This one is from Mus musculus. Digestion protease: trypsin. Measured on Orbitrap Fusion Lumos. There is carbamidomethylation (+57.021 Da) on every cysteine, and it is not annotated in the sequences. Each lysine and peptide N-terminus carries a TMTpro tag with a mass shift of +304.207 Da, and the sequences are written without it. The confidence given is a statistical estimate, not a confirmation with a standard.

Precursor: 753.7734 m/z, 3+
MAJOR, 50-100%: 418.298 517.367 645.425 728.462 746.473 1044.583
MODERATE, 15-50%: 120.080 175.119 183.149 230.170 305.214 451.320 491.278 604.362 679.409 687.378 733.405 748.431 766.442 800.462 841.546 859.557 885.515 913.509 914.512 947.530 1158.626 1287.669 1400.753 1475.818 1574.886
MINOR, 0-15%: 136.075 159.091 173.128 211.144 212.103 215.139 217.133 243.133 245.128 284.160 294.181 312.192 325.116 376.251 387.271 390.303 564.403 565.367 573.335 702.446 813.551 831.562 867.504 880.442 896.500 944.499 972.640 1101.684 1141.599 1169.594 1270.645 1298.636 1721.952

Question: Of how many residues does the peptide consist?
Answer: It has 17 residues.

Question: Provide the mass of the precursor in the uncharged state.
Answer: 2258.298 Da, obtained as 3 × (m/z − 1.00728).

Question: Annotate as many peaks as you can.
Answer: {"y1": 175.12, "y3": 387.27, "y5": 573.34, "y6": 687.38, "y7": 800.46, "y8": 947.53, "y9": 1044.58, "y10": 1158.63, "y11": 1287.67, "y12": 1400.75, "b1": 418.30, "b2": 517.37, "b3": 645.43, "b4": 746.47, "b5": 859.56, "b6": 972.64, "b7": 1101.68, "y10-NH3": 1141.60, "y11-NH3": 1270.65, "b4-H2O": 728.46, "b5-H2O": 841.55, "a1": 390.30, "a5": 831.56, "NP internal": 212.10, "TI internal": 215.14, "PF-CO internal": 217.13, "IE internal": 243.13, "PF internal": 245.13, "imm. F": 120.08, "tag ion": 305.21}

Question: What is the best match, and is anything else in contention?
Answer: LVQTIIENPFLNGEVIR
Confidence in the match: secure, 99%

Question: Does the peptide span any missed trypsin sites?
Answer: None present.

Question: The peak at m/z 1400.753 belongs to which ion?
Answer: The peak at m/z 1400.753 belongs to y12, i.e. the last 12 residues (IENPFLNGEVIR), charge 1+.